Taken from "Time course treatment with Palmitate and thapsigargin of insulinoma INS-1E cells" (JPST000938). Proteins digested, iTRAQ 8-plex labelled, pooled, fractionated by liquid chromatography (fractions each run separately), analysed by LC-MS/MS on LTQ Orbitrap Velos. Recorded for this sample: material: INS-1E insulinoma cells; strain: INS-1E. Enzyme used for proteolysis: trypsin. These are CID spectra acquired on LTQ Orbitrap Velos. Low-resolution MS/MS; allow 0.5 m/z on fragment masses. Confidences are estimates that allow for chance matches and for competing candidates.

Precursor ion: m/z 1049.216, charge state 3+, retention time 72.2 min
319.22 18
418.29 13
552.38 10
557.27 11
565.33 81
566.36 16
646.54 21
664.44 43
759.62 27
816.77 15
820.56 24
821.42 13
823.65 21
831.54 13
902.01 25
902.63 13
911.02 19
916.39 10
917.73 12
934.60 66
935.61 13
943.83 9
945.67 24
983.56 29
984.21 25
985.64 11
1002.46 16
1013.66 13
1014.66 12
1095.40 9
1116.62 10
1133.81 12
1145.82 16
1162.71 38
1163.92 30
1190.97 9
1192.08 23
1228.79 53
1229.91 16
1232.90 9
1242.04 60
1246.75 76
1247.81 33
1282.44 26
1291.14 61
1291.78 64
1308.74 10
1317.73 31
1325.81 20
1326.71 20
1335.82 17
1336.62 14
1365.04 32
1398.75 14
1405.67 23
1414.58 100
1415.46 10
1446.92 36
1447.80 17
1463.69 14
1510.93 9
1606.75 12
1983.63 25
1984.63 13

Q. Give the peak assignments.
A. y3 (319.22), y4 (418.29), y5 (565.33), y6 (664.44), y8 (820.56), y9 (934.60), y11 (1162.71), y12 (1325.81), b3 (646.54), b4 (759.62), b6 (945.67), b8 (1133.81), b9 (1246.75), b10 (1317.73), b11 (1446.92), b14^2+ (911.02), b19^2+ (1192.08), b20^2+ (1242.04), b21^2+ (1291.14), b22^2+ (1365.04), b23^2+ (1414.58), y12-NH3 (1308.74), b9-H2O (1228.79), b14-H2O^2+ (902.01), b15-H2O^2+ (983.56), b20-H2O^2+ (1232.90), b21-H2O^2+ (1282.44), y5 isotope (566.36), y8 isotope (821.42), y9 isotope (935.61), b9-H2O isotope (1229.91), b9 isotope (1247.81), y12 isotope (1326.71), b11 isotope (1447.80)

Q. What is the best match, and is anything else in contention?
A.
- (itraq8)-VELLGETSIAEC(cam)LTYLDNGVVFVGSR: 0.99

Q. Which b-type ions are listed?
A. b3, b4, b6, b8, b9, b10, b11, b14, b19, b20, b21, b22 and b23.

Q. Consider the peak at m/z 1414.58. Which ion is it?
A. m/z 1414.58 is due to b23^2+, that is, the first 23 residues (VELLGETSIAECLTYLDNGVVFV), charge 2+.

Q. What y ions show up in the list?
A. y3, y4, y5, y6, y8, y9, y11 and y12.